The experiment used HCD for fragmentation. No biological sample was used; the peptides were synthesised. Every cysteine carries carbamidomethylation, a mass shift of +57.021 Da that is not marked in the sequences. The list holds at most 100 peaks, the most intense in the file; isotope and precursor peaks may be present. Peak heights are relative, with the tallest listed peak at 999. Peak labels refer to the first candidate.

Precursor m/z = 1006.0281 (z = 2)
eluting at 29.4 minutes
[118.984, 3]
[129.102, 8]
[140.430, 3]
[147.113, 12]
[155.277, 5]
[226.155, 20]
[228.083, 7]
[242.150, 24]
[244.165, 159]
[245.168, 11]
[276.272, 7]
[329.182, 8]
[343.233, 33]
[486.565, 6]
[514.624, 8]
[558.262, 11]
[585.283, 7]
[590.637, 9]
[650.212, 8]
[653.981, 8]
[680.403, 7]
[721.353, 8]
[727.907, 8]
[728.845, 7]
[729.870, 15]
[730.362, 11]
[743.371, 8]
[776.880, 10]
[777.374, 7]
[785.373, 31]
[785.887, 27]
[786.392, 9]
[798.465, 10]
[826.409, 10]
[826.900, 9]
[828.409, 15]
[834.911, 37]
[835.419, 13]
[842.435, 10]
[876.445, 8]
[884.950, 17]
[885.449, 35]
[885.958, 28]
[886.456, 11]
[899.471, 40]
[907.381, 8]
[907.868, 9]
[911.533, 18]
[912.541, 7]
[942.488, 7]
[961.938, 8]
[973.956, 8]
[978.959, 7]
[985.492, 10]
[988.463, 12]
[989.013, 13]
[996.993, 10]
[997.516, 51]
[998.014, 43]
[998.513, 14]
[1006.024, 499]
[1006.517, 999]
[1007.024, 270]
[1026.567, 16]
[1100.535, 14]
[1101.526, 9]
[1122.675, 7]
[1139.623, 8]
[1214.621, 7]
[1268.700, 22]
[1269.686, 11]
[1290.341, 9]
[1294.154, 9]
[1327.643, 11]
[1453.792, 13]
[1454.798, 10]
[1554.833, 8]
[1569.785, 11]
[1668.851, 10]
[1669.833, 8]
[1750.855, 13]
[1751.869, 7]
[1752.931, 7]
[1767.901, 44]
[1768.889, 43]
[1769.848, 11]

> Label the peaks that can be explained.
{"147.113": "y(1) +K", "244.165": "y(2) +P", "343.233": "y(3) +V", "911.533": "y(8)", "1026.567": "y(9) +D", "1139.623": "y(10) +L", "1268.700": "y(11) +E", "1453.792": "y(13) +GK", "885.449": "y(16)++ +SND", "242.150": "b(2) +IQ", "329.182": "b(3) +S", "558.262": "b(5) +ND", "743.371": "b(7) +GK", "985.492": "b(9) +EL", "1100.535": "b(10) +D", "1327.643": "b(12) +IN", "721.353": "b(13)++ +N", "785.373": "b(14)++ +Q", "1668.851": "b(15) +V", "834.911": "b(15)++", "1767.901": "b(16) +V", "129.102": "y(1)-H2O", "226.155": "y(2)-H2O", "876.445": "y(16)-H2O++", "776.880": "b(14)-NH3++", "826.409": "b(15)-NH3++", "1750.855": "b(16)-NH3", "997.516": "p-NH3++", "1006.024": "p++", "245.168": "y(2) isotope", "835.419": "b(15)++ isotope", "912.541": "y(8) isotope", "998.014": "p-NH3++ isotope", "998.513": "p-NH3++ 2nd isotope", "1454.798": "y(13) isotope", "1751.869": "b(16)-NH3 isotope"}

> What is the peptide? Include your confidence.
IQSNDGKELDINNQVVPK
Certainty: high, 99%

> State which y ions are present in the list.
y1, y2, y3, y8, y9, y10, y11, y13 and y16.